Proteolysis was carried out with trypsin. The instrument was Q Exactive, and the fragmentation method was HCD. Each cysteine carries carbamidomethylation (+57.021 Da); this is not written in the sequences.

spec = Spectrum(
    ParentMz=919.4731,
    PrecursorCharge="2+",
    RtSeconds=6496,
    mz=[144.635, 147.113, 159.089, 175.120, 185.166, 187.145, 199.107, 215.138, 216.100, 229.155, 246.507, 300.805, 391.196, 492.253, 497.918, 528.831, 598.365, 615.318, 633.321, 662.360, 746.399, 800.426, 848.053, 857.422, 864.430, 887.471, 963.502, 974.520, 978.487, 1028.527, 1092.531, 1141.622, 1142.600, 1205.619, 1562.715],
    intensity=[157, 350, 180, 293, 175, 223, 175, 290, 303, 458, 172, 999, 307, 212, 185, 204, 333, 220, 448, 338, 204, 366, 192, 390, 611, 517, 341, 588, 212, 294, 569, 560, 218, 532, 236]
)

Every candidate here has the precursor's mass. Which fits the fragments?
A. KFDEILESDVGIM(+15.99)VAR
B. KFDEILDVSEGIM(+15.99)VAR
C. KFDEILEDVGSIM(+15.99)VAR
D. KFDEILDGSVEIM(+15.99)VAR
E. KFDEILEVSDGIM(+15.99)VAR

(E)

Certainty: almost certain
Identified fragments: 175.120 -> y1; 492.253 -> y4; 662.360 -> y6; 864.430 -> y8; 963.502 -> y9; 1092.531 -> y10; 1205.619 -> y11; 391.196 -> b3; 633.321 -> b5; 746.399 -> b6; 974.520 -> b8; 598.365 -> y6-CH4SO; 800.426 -> y8-CH4SO; 1028.527 -> y10-CH4SO; 1141.622 -> y11-CH4SO; 615.318 -> b5-H2O; 887.471 -> p-CH4SO^2